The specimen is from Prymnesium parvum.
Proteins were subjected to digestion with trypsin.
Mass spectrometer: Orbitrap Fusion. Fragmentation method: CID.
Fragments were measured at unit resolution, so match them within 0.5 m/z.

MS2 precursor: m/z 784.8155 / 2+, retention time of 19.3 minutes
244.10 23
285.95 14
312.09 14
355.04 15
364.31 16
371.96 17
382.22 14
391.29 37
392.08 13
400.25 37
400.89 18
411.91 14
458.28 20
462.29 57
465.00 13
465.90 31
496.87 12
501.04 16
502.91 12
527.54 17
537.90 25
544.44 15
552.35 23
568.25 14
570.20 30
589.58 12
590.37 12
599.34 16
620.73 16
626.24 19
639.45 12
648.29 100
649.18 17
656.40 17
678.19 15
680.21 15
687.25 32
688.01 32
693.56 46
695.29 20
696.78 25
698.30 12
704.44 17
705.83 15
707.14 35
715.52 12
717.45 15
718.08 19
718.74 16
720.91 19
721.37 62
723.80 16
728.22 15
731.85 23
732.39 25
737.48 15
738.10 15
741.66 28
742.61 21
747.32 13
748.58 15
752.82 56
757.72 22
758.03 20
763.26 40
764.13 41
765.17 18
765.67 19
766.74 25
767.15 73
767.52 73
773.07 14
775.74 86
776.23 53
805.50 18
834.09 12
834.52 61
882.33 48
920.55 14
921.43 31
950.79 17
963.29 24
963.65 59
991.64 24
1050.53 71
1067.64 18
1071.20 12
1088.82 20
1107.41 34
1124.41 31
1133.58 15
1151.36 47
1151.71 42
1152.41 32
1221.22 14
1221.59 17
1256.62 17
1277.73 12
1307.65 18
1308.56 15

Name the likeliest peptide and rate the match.
SADGSTSEADGEAESR
Probability: 99%

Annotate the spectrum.
y3 391.29; b5-18 400.25; y4 462.29; y6 648.29; y6 iso1 649.18; y14^2+ 705.83; y15^2+ 741.66; y7 763.26; prec-18^2+ 775.74; y8 834.52; b10 921.43; y9 963.65; y10 1050.53; b12 1107.41; y11-18 1133.58; y11 1151.36; y12-17 1221.59; b14 1307.65; b14 iso1 1308.56

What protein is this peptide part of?
Uncharacterized protein (AB1Y20_011092, A0AB34INZ8), residues 120 to 135.

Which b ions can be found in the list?
b10, b12 and b14.